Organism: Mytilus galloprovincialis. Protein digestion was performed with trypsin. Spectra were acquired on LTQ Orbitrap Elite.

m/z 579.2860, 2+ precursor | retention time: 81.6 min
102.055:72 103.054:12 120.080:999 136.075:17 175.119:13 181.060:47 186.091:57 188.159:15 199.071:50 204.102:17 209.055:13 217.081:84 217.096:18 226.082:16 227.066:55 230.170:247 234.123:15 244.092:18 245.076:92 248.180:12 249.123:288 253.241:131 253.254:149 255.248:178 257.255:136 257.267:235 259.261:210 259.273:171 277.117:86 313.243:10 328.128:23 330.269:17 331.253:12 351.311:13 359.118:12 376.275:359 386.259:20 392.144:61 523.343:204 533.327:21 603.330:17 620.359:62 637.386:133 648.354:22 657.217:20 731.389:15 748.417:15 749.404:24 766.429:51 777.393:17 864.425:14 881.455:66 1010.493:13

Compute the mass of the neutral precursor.
Taking the proton mass 1.00728 off the m/z and then multiplying by 2 gives 1156.557 Da.

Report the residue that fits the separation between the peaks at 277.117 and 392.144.
Peak-to-peak difference 115.027; matches aspartate (D), residue mass 115.027.

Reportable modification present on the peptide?
Affirmative: a TMT 6/10/11-plex tag on K7.

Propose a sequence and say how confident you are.
FEDENFK(tmt) [0.99]

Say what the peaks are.
* 102.055 = immonium E
* 120.080 = immonium F
* 217.081 = internal-ED-CO
* 226.082 = internal-EN-H2O
* 227.066 = internal-ED-H2O
* 230.170 = intact tag
* 244.092 = internal-EN
* 245.076 = internal-ED
* 249.123 = a_2
* 277.117 = b_2
* 359.118 = internal-DEN
* 376.275 = y_1
* 392.144 = b_3
* 523.343 = y_2
* 620.359 = y_3-NH3
* 637.386 = y_3
* 748.417 = y_4-H2O
* 749.404 = y_4-NH3
* 766.429 = y_4
* 864.425 = y_5-NH3
* 881.455 = y_5
* 1010.493 = y_6

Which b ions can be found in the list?
b2 and b3.